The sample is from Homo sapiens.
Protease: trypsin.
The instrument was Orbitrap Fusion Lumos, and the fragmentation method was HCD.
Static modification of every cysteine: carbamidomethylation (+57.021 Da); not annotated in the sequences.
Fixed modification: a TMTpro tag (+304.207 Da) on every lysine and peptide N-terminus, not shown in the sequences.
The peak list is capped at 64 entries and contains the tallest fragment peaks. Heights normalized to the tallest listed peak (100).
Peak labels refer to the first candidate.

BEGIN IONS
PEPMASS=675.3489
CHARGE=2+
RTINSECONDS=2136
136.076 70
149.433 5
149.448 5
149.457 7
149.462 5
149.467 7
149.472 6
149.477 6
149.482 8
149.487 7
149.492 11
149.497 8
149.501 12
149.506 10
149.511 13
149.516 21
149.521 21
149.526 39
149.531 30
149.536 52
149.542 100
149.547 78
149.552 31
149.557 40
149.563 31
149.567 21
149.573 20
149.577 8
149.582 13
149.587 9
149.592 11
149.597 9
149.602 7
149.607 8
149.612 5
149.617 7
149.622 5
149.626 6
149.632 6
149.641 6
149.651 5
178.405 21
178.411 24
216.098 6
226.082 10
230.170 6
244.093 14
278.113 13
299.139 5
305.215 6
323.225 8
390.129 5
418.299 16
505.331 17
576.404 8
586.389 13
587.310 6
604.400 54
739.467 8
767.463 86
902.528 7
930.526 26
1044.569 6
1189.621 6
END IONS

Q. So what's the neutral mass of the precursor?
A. Neutral mass = 2 × (m/z − 1.00728) = 1348.683 Da.

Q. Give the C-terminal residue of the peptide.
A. S (serine).

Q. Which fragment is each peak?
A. 418.30 -> b1, 505.33 -> b2, 604.40 -> b3, 767.46 -> b4, 930.53 -> b5, 1044.57 -> b6, 586.39 -> b3-H2O, 576.40 -> a3, 739.47 -> a4, 902.53 -> a5, 136.08 -> Y immonium, 305.22 -> cleaved tag

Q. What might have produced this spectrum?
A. {"ISVYYNEAS": "98%"}

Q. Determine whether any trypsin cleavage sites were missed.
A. No.

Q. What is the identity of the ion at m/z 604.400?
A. m/z 604.400 corresponds to b3, i.e. the first 3 residues (ISV), charge 1+.

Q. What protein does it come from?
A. Tubulin beta-3 chain (TUBB3, Q13509), residues 47 to 55.

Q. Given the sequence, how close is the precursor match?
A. Error -0.2 ppm vs. calculated m/z 675.3490.